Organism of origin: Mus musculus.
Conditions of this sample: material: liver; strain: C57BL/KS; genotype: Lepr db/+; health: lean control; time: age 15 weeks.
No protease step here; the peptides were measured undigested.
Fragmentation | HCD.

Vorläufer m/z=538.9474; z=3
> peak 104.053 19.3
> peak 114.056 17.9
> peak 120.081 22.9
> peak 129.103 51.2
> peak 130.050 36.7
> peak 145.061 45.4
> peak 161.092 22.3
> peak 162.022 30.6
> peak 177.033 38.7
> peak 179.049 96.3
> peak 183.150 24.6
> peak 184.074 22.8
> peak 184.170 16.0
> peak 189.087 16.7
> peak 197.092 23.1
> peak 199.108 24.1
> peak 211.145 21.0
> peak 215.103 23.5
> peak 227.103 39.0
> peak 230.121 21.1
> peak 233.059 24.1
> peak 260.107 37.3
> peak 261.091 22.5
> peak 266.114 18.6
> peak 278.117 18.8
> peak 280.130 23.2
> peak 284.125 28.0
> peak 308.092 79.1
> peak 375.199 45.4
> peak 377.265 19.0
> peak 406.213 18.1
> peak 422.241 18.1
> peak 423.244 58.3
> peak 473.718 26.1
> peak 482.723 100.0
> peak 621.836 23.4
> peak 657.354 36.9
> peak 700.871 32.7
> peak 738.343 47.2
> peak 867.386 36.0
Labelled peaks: 278.117 y2; 406.213 y3; 621.836 y11^2; 657.354 y12^2; 700.871 y13^2; 114.056 b1; 215.103 b2; 260.107 y2-H2O; 261.091 y2-NH3; 197.092 b2-H2O; 284.125 b3-H2O; 104.053 imm M
ID: [Acetyl]-ATSASSHLNKGIKQM, probability 90%
PTMs: acetylation on the N-terminus | Elemental formula: C67H115N21O23S | Calculated monoisotopic mass: 1613.8195 Da | Mass error: +0.5 ppm | Matched intensity: 23% | Organism: Mus musculus